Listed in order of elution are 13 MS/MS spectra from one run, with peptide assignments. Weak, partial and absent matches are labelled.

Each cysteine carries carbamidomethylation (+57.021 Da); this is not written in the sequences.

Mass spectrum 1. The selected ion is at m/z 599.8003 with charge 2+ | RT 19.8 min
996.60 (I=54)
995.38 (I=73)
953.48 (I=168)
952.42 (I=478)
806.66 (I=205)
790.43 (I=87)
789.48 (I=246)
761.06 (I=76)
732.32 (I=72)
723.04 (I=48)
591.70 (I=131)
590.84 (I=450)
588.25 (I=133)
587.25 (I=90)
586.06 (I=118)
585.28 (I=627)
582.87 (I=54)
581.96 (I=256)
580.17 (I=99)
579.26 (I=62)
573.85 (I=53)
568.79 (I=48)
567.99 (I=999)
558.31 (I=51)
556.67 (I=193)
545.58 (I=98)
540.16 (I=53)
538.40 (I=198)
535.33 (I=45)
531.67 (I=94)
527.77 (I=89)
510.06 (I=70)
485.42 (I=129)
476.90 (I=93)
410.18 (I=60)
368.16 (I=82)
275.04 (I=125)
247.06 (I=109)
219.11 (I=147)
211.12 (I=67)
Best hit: M(ox)VYGEEAKAGK
Chance of being right: 0.99
Modified residues: oxidation on M1 | Mass error: +13.4 ppm | Intensity explained: 34% | Residues whose order the peaks leave open: M1-V2, E5-K8, G10-K11
Fragment matches:
* 275.04 = y3
* 732.32 = y7
* 789.48 = y8
* 952.42 = y9
* 476.90 = y9(2+)
* 247.06 = b2
* 410.18 = b3
* 995.38 = b9
* 579.26 = b5-NH3
* 219.11 = a2
* 590.84 = precursor-H2O(2+)
* 790.43 = y8+i
* 953.48 = y9+i

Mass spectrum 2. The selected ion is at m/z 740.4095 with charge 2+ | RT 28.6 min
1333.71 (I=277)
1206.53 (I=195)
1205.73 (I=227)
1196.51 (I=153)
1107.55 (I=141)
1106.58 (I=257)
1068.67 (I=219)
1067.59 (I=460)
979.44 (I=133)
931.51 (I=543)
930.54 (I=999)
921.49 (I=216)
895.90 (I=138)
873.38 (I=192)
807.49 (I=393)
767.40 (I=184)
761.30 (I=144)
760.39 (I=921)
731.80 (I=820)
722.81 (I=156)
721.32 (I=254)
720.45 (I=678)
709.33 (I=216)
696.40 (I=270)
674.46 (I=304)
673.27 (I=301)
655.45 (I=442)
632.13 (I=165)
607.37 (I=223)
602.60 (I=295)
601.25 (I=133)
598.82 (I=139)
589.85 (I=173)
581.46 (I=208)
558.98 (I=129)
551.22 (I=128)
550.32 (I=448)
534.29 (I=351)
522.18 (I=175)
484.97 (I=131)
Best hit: AVLEHGISGGGQVQK
Chance of being right: 0.98
Modified residues: none | Mass error: +13.7 ppm | Intensity explained: 78% | Residues whose order the peaks leave open: A1-V2, G11-Q12
Fragment matches:
* 673.27 = y7
* 760.39 = y8
* 873.38 = y9
* 930.54 = y10
* 1067.59 = y11
* 534.29 = y11(2+)
* 1196.51 = y12
* 598.82 = y12(2+)
* 655.45 = y13(2+)
* 550.32 = b5
* 607.37 = b6
* 720.45 = b7
* 807.49 = b8
* 921.49 = b10
* 1106.58 = b12
* 1205.73 = b13
* 1333.71 = b14
* 589.85 = y12-H2O(2+)
* 731.80 = precursor-H2O(2+)
* 551.22 = b5+i
* 721.32 = b7+i
* 761.30 = y8+i
* 931.51 = y10+i
* 1068.67 = y11+i
* 1107.55 = b12+i
* 1206.53 = b13+i

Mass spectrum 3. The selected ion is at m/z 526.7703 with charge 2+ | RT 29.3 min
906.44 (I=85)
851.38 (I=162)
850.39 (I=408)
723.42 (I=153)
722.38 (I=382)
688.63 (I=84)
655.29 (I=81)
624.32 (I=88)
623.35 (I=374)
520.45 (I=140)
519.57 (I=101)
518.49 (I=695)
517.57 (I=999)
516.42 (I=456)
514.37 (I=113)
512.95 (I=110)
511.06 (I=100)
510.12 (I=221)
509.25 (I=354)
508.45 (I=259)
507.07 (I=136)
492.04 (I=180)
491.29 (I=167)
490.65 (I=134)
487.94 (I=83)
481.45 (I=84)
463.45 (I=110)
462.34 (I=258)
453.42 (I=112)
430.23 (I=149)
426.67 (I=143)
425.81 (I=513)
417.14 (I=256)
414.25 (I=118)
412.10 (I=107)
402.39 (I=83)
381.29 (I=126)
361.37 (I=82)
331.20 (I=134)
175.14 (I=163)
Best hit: AMQVNQYAK
Chance of being right: 0.99
Modified residues: none | Mass error: +13.3 ppm | Intensity explained: 51% | Residues whose order the peaks leave open: A1-M2, Y7-A8
Fragment matches:
* 381.29 = y3
* 509.25 = y4
* 623.35 = y5
* 722.38 = y6
* 850.39 = y7
* 425.81 = y7(2+)
* 331.20 = b3
* 430.23 = b4
* 906.44 = b8
* 655.29 = b6-NH3
* 175.14 = a2
* 491.29 = y8(2+) or y4-H2O
* 517.57 = precursor-H2O(2+)
* 624.32 = y5+i
* 723.42 = y6+i
* 851.38 = y7+i

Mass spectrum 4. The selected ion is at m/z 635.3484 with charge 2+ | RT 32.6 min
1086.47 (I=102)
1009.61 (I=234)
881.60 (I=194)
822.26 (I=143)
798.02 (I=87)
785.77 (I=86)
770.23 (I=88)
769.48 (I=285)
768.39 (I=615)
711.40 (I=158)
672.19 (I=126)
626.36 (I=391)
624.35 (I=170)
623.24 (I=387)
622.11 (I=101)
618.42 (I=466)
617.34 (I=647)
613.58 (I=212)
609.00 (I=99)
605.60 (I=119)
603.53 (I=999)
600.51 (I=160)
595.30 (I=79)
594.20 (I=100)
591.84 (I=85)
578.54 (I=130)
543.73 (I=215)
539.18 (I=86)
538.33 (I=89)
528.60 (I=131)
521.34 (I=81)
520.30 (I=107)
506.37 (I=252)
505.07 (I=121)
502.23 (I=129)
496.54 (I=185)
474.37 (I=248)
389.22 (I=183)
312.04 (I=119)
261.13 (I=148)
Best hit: LM(ox)QIGATNLHR
Chance of being right: 0.99
Modified residues: oxidation on M2 | Mass error: +12.8 ppm | Intensity explained: 32% | Residues whose order the peaks leave open: L1-M2, A6-L9, H10-R11
Fragment matches:
* 312.04 = y2
* 711.40 = y6
* 768.39 = y7
* 881.60 = y8
* 1009.61 = y9
* 261.13 = b2
* 389.22 = b3
* 502.23 = b4
* 474.37 = a4
* 626.36 = precursor-H2O(2+)
* 769.48 = y7+i

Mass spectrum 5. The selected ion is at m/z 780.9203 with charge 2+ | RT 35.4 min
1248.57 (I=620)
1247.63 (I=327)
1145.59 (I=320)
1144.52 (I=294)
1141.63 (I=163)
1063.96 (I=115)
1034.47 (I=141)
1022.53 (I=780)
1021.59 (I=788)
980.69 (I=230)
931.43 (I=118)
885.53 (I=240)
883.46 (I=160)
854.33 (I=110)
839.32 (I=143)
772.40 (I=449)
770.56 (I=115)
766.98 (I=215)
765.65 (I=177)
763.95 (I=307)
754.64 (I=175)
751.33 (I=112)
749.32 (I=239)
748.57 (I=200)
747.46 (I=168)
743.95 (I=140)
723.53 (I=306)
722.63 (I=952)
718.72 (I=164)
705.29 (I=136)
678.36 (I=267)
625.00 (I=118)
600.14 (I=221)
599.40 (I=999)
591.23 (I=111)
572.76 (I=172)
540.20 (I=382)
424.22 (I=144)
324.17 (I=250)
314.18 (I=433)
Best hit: RHELAASAGQPEPVV
Chance of being right: 0.90
Modified residues: none | Mass error: +13.1 ppm | Intensity explained: 36% | Residues whose order the peaks leave open: R1-A6, A8-Q10, P11-E12, P13-V14
Fragment matches:
* 314.18 = y3
* 540.20 = y5
* 883.46 = y9
* 678.36 = b6
* 765.65 = b7
* 1021.59 = b10
* 1247.63 = b12
* 722.63 = b14(2+)
* 747.46 = b7-H2O
* 772.40 = precursor-H2O(2+)

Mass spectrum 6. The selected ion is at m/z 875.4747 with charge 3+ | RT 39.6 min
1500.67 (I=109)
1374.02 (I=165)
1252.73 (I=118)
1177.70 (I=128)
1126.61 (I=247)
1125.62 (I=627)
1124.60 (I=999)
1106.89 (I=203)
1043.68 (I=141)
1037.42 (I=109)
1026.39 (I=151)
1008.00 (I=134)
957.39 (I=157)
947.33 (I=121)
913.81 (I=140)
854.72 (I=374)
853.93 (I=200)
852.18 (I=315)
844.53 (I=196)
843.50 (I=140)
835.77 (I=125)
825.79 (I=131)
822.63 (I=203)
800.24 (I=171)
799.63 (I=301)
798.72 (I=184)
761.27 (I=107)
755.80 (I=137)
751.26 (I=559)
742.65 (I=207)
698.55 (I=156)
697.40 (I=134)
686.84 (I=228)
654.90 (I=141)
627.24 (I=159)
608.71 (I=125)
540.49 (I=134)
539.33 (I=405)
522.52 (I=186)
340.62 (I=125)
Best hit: TEKPM(ox)KVVDNTLQPASATSAPAVPR
Chance of being right: 0.90
Modified residues: oxidation on M5 | Mass error: +14.6 ppm | Intensity explained: 51% | Residues whose order the peaks leave open: T1-K6, V7-L12, A15-A17, P21-R25
Fragment matches:
* 539.33 = y5
* 697.40 = y7
* 1124.60 = y12
* 1252.73 = y13
* 627.24 = y13(2+)
* 947.33 = y19(2+)
* 686.84 = b12(2+)
* 1500.67 = b13
* 751.26 = b13(2+)
* 799.63 = b14(2+)
* 913.81 = b17(2+)
* 1008.00 = b19(2+)
* 1043.68 = b20(2+)
* 1026.39 = b9-H2O
* 540.49 = y5+i
* 1125.62 = y12+i

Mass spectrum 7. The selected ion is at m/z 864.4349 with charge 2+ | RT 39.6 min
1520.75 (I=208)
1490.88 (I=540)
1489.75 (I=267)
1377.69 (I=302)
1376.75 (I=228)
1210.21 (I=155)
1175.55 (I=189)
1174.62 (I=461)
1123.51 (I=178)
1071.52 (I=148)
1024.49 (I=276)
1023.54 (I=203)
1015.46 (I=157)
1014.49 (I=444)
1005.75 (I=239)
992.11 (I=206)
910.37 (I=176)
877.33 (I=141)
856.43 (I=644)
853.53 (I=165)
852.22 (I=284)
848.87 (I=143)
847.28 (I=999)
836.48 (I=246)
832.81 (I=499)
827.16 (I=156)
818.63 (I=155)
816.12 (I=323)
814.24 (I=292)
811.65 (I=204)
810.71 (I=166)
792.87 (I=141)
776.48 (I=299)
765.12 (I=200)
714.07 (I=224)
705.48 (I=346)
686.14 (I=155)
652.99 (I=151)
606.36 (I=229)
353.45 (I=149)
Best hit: THLSDCPVLVTESNR
Chance of being right: 0.99
Modified residues: only the fixed ones | Mass error: +14.1 ppm | Intensity explained: 29% | Residues whose order the peaks leave open: S4-D5, P7-V8, T11-R15
Fragment matches:
* 606.36 = y5
* 705.48 = y6
* 818.63 = y7
* 1014.49 = y9
* 1174.62 = y10
* 1376.75 = y12
* 1489.75 = y13
* 814.24 = y14(2+)
* 910.37 = b8
* 1023.54 = b9
* 1015.46 = y9+i
* 1175.55 = y10+i

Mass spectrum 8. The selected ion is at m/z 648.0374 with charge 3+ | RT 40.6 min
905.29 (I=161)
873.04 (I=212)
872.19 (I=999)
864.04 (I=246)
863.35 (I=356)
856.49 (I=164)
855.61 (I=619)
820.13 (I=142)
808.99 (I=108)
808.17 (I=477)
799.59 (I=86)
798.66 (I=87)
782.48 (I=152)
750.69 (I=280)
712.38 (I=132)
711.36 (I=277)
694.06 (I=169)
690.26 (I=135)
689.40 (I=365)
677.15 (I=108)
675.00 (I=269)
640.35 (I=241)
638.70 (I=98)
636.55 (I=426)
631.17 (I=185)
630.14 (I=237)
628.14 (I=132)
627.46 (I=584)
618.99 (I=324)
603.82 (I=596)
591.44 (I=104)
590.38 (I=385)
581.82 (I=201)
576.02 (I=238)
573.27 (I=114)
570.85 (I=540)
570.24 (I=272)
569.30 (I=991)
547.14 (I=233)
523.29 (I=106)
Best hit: AQQDLKLAQEKVSNTLR
Chance of being right: 0.99
Modified residues: none | Mass error: +13.4 ppm | Intensity explained: 34% | Residues whose order the peaks leave open: A1-Q2, L7-K11, S13-R17
Fragment matches:
* 590.38 = y5
* 689.40 = y6
* 630.14 = y11(2+)
* 694.06 = y12(2+)
* 750.69 = y13(2+)
* 808.17 = y14(2+)
* 872.19 = y15(2+)
* 627.46 = b11(2+)
* 677.15 = b12(2+)
* 573.27 = y10(2+) or y5-NH3
* 591.44 = y5+i
* 690.26 = y6+i

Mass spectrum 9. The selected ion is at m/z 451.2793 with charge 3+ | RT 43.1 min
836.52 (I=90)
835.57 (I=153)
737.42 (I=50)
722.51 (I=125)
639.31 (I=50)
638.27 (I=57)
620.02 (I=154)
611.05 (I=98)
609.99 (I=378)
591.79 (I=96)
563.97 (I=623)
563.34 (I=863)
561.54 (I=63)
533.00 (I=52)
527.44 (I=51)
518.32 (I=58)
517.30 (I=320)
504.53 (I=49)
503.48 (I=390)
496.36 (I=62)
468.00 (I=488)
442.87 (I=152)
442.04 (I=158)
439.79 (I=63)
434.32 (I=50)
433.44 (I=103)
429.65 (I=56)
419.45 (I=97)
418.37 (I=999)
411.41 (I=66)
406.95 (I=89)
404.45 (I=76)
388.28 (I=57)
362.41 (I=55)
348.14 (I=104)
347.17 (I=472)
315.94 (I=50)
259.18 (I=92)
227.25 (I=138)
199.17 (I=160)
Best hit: LIERPILVAGDR
Chance of being right: 0.99
Modified residues: none | Mass error: +13.1 ppm | Intensity explained: 62% | Residues whose order the peaks leave open: E3-I6, G10-R12
Fragment matches:
* 347.17 = y3
* 517.30 = y5
* 259.18 = y5(2+)
* 315.94 = y6(2+)
* 563.34 = y10(2+)
* 620.02 = y11(2+)
* 227.25 = b2
* 722.51 = b6
* 835.57 = b7
* 468.00 = b8(2+)
* 503.48 = b9(2+)
* 199.17 = a2
* 418.37 = b7(2+) or y4
* 518.32 = y5+i
* 836.52 = b7+i

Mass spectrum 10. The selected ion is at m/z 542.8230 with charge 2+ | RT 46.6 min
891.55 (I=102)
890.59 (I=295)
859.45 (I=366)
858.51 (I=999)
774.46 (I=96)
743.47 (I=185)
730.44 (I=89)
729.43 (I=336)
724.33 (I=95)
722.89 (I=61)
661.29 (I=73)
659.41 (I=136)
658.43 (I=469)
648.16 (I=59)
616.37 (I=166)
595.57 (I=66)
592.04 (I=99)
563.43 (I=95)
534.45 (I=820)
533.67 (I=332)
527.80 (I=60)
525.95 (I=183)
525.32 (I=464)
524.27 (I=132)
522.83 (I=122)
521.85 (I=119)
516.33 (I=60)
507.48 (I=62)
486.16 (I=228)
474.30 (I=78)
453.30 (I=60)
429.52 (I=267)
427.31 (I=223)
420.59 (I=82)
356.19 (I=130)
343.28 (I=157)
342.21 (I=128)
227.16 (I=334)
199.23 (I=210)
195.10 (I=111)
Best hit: LLEAPEATLK
Chance of being right: 0.99
Modified residues: none | Mass error: +12.8 ppm | Intensity explained: 49% | Residues whose order the peaks leave open: E6-A7, T8-K10
Fragment matches:
* 658.43 = y6
* 729.43 = y7
* 858.51 = y8
* 227.16 = b2
* 356.19 = b3
* 427.31 = b4
* 524.27 = b5
* 724.33 = b7
* 343.28 = y3-H2O
* 199.23 = a2
* 533.67 = precursor-H2O(2+)
* 659.41 = y6+i
* 730.44 = y7+i
* 859.45 = y8+i

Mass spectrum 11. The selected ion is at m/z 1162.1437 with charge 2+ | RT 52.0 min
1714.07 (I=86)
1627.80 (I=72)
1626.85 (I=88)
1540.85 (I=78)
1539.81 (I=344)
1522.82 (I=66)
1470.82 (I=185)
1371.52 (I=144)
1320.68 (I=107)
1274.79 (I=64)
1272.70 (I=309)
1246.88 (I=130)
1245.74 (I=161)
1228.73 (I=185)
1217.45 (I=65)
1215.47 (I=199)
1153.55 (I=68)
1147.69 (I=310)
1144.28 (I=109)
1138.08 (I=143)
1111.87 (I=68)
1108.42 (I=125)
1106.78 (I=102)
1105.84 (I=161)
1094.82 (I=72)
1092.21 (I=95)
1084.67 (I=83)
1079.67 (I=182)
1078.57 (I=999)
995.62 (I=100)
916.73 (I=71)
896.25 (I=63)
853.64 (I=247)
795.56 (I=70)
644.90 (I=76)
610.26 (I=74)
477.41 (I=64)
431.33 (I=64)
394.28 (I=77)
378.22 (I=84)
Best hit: IVGNILSSPAVGHPQPLNEQPR
Chance of being right: 0.90
Modified residues: none | Mass error: +12.2 ppm | Intensity explained: 62% | Residues whose order the peaks leave open: V2-L6, P9-V11, P14-Q15, P16-R22
Fragment matches:
* 1078.57 = y9
* 1215.47 = y10
* 1272.70 = y11
* 1539.81 = y14
* 1626.85 = y15
* 1714.07 = y16
* 1105.84 = y21(2+)
* 610.26 = b6
* 1245.74 = b13
* 1470.82 = b15
* 1522.82 = y14-NH3
* 1228.73 = b13-NH3
* 853.64 = y7 or a9
* 1079.67 = y9+i
* 1246.88 = b13+i
* 1540.85 = y14+i
* 1627.80 = y15+i

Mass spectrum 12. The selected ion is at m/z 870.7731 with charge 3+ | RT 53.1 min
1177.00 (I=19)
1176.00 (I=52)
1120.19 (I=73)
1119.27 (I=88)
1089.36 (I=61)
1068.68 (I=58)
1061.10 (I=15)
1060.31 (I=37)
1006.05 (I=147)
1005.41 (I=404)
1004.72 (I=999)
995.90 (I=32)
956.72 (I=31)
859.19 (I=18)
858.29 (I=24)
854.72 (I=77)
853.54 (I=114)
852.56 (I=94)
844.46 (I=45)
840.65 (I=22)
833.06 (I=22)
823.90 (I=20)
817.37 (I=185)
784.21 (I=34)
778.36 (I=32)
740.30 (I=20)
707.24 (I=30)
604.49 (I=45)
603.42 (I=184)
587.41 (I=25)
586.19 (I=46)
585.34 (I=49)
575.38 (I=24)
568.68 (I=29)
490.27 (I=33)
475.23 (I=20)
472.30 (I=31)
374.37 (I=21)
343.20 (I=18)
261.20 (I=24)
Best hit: IFITQPGTPSAETCIAYCKPAER
Chance of being right: 0.90
Modified residues: only the fixed ones | Mass error: +13.7 ppm | Intensity explained: 54% | Residues whose order the peaks leave open: I1-F2, P6-T8, P9-A16, Y17-C18, P20-R23
Fragment matches:
* 472.30 = y4
* 1004.72 = y18(2+)
* 1068.68 = y19(2+)
* 1119.27 = y20(2+)
* 784.21 = y21(3+)
* 261.20 = b2
* 374.37 = b3
* 475.23 = b4
* 603.42 = b5
* 858.29 = b8
* 844.46 = b16(2+)
* 1006.05 = b18(2+)
* 585.34 = b5-H2O
* 575.38 = a5
* 604.49 = b5+i

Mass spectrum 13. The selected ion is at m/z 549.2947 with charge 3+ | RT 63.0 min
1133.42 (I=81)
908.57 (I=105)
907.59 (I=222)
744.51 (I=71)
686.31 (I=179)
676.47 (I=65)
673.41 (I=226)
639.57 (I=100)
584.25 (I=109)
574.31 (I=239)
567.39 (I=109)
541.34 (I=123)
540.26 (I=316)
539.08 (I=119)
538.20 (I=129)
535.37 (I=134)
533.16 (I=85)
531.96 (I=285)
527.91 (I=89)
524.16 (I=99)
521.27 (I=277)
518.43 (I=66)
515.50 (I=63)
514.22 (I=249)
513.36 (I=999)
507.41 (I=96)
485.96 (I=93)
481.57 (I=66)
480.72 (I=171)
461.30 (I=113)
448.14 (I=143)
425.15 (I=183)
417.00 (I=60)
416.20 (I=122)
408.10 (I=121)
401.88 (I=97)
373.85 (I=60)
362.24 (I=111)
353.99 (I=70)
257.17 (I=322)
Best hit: RCGDPTGLLYALGPR
Chance of being right: 0.65
Fragment matches:
* 513.36 = y5
* 257.17 = y5(2+)
* 676.47 = y6
* 480.72 = y9(2+)
* 744.51 = b7
* 485.96 = b9(2+)
* 1133.42 = b10
* 567.39 = b10(2+)
* 514.22 = y5+i

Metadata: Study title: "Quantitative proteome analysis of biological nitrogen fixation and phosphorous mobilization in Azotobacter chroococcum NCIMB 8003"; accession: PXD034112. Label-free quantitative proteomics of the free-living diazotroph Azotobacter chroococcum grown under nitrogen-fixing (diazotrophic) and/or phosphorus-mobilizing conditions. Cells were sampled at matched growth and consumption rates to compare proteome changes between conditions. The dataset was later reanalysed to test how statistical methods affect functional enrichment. Cells washed in phosphate buffer, sonicated, proteins precipitated with 2D Clean-Up kit, resuspended in urea buffer; label-free LC-MS/MS on Orbitrap Fusion. The sample: organism: Azotobacter chroococcum; strain: NCIMB 8003; material: cells. Protease: trypsin. Fragmentation: CID; instrument: Orbitrap Fusion. MS2 resolution: low (0.5 m/z tolerance).